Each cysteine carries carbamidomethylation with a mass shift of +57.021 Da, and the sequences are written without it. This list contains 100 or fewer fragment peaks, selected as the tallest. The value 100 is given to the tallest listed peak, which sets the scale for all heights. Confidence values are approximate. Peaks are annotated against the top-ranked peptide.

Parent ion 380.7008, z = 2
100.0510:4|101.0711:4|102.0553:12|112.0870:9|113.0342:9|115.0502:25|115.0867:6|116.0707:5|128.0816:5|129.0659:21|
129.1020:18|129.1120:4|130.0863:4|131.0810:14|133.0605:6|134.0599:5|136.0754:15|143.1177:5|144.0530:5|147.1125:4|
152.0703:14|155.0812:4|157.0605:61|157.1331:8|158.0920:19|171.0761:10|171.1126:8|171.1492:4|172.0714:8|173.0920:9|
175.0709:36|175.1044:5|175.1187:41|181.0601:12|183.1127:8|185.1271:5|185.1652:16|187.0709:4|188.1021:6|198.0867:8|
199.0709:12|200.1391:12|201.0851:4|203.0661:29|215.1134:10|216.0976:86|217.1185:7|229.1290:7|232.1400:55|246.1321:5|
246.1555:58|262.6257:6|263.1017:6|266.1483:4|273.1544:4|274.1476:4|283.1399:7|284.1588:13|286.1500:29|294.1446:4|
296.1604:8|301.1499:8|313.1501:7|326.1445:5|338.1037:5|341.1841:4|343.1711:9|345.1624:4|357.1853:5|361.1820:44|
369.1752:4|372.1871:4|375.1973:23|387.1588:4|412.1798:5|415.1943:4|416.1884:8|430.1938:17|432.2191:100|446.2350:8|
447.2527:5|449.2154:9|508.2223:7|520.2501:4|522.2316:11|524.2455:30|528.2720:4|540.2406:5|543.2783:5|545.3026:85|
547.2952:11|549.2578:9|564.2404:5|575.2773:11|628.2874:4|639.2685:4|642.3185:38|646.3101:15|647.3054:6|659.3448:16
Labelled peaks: y4 at 432.2191, b2 at 216.0976, y5 at 545.3026, y2 at 246.1555, y1 at 175.1187, y6-NH3 at 642.3185, y3 at 375.1973, y1-NH3 at 158.0920, y6 at 659.3448, immonium E at 102.0553, b2-NH3 at 199.0709, immonium R-NH3 at 112.0870, b2-H2O at 198.0867, y2-NH3 at 229.1290, a2 at 188.1021, y3-H2O at 357.1853, y4-NH3 at 415.1943, immonium R at 129.1120, precursor-NH3^2 at 372.1871, y5^2 at 273.1544, b4-NH3 at 369.1752, y5-NH3 at 528.2720
Putative IDs:
#1 TNLGEAR | very high, 99%
Mods: none
Chemical formula: C30H53N11O12
Precursor mass error: -0.6 ppm
Intensity explained: 40%
Residues whose order the peaks leave open: none

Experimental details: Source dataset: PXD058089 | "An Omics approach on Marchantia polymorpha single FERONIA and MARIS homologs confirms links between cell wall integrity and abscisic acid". Sampled organism(s): Marchantia polymorpha. Sample conditions: run type: fraction series; material: thallus with rhizoids; pooled conditions: Tak-1, Tak-2, Mpfer-1, Mpmri-1; extract: strong cation exchange fractionation; fraction: SCX fraction 5. Proteolytic enzyme: trypsin. Fragment spectra were generated by HCD and measured on Q Exactive Plus.